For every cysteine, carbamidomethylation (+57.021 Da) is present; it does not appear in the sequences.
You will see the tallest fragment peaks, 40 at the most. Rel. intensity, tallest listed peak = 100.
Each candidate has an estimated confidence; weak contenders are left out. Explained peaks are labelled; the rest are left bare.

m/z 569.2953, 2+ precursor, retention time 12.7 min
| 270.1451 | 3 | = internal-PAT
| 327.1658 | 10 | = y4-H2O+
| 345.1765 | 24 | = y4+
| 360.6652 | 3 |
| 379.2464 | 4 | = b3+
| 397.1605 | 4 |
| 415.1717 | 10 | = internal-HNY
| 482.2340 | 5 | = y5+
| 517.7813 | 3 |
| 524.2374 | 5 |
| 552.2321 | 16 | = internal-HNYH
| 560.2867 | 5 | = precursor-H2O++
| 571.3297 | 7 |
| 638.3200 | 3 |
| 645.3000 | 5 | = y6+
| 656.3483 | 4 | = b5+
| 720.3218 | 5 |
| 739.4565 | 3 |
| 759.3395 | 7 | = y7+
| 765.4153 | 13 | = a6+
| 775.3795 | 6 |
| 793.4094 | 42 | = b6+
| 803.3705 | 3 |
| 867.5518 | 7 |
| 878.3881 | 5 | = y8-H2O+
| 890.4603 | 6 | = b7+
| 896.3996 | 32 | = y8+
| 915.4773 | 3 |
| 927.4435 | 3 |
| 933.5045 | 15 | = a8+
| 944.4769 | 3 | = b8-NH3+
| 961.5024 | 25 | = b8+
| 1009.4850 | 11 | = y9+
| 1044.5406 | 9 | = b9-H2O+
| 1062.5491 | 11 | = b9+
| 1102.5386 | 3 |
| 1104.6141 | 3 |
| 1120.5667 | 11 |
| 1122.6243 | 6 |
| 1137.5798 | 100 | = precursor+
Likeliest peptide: KIHNYHPATG
Confidence: very high
Modified residues: none
Chemical formula: C51H76N16O14
Calculated mass: 1136.5727 Da
Precursor mass error: +2.9 ppm
Protein match: D-xylonolactone lactonase (xylC, Q9A9Z1)
Residues: 35-44
Taxon: Caulobacter vibrioides
Order taken from the database: none

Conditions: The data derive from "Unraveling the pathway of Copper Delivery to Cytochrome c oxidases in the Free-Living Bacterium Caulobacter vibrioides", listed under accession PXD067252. The sample under study is from Caulobacter vibrioides NA1000. For digestion, trypsin was used. Instrument used: timsTOF Pro.